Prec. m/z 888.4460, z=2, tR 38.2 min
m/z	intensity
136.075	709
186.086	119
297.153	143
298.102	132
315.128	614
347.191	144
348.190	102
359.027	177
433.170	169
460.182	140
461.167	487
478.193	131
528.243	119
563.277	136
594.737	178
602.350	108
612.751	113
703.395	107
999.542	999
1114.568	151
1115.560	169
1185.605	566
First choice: QGEYIADPAQTAAIAEK
Confidence in the match: 0.99
Other candidates: n/a
Modified residues: none
Formula: C77H122N20O28
Calculated mass: 1774.8737 Da
Error: +2.1 ppm
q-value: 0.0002
Order not fixed by the main ion series: Q1-G2, P8-Q10, A12-I14, A15-K17
Matched peaks: y3 = 347.19, y6 = 602.35, y7 = 703.40, y10 = 999.54, y11 = 1114.57, y12 = 1185.61, b2 = 186.09, b3 = 315.13, b4 = 478.19, b3-NH3 = 298.10, b4-H2O = 460.18, b4-NH3 = 461.17, internal PAQ = 297.15, internal YIA = 348.19, Imm-Y = 136.08

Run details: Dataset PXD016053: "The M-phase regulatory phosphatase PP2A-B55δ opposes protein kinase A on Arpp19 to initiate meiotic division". Taxonomy: Xenopus laevis. Protease for the digest: trypsin. The experiment used Q Exactive Plus as its mass spectrometer.